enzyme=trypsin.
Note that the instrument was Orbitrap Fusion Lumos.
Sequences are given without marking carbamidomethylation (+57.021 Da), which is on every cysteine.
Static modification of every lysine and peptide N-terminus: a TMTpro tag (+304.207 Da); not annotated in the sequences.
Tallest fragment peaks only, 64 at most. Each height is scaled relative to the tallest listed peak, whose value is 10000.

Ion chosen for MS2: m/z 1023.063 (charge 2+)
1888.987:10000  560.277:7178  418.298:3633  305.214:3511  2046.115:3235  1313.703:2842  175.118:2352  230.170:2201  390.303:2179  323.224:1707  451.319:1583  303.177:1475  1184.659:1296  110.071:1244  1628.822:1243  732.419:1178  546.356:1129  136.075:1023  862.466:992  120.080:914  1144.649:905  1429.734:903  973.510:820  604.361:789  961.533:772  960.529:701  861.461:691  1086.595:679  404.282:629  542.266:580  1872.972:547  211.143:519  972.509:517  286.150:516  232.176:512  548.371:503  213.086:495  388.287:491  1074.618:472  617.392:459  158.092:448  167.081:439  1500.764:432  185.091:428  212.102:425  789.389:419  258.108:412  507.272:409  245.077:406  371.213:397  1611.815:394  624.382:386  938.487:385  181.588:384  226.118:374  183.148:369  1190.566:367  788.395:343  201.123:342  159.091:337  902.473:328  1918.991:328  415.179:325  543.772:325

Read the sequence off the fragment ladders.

At charge 2+, a precursor m/z of 1023.063 gives a neutral mass of 2044.111 Da.

Reading from the C-terminal end, the y series starts at water plus a proton (19.018):
y1 175.118: +156.100 = R
y2 303.177: +128.059 = Q
y4 560.277: +257.100 = a gap that could be A + W, or C(+57.02) + P, or E + Q
y6 788.395: +228.118 = a gap that could be D + L/I, or E + V
y8 972.509: +184.114 = a gap that could be A + L/I
y10 1184.659: +212.150 = a gap that could be L/I + V
y11 1313.703: +129.044 = E
MH+ exceeds the last y ion by 731.42, corresponding to a stretch of undetermined residues

Start at 1.007 (a proton) and follow the b series from the N-terminus:
b1 418.298: +417.291 = L/I with the terminal +304.21
b2 546.356: +128.058 = Q
b3 617.392: +71.036 = A
b4 732.419: +115.027 = D
b5 861.461: +129.042 = E
b6 960.529: +99.068 = V
b8 1144.649: +184.120 = a gap that could be A + L/I

Given the precursor mass, the b ion at 960.529 and the y ion at 972.509 break bonds that are 113.09 apart: L/I
Given the precursor mass, the b ion at 1144.649 and the y ion at 972.509 break bonds that are 71.03 apart: A
Given the precursor mass, the b ion at 1144.649 and the y ion at 788.395 break bonds that are 113.08 apart: L/I

These singly charged ions give only part of the sequence: LQADEVLAL{228.118}{257.100}QR. L is written for L/I.

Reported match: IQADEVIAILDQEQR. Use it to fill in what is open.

Gap 228.118 -> LD (228.111)
Gap 257.100 -> QE (257.101)
Its calculated mass is 2044.113 Da, and the precursor gives 2044.111.

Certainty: 99%
Interpreted peaks:
ion	m/z
y1	175.118
y2	303.177
y4	560.277
y6	788.395
y8	972.509
y10	1184.659
y11	1313.703
b1	418.298
b2	546.356
b3	617.392
b4	732.419
b5	861.461
b6	960.529
b8	1144.649
y1-NH3	158.092
y2-NH3	286.150
y4-H2O	542.266
a1	390.303
ADEV internal	415.179
intact tag	305.214
b6 M+1	961.533